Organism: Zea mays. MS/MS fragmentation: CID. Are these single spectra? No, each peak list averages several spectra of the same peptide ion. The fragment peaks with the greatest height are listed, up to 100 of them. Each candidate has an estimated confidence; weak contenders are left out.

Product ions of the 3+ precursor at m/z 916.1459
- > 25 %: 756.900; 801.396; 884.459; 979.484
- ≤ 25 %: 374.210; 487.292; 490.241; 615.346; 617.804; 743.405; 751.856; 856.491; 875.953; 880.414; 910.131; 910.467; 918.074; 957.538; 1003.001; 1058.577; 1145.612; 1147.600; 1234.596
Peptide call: SATNHAGQLVPGTPGNVSTTLQQIQAR (90%)
Matched intensity: 95%
Peak labels: 374.21 y3 | 487.29 y4 | 615.35 y5 | 743.41 y6 | 856.49 y7 | 957.54 y8 | 1058.58 y9 | 1145.61 y10 | 756.90 y14(2+) | 884.46 y17(2+) | 880.41 b9 | 979.48 b10 | 490.24 b10(2+) | 1234.60 b13 | 617.80 b13(2+) | 751.86 b16(2+) | 801.40 b17(2+) | 875.95 y17-NH3(2+) | 910.13 prec-H2O(3+) | 910.47 prec-NH3(3+)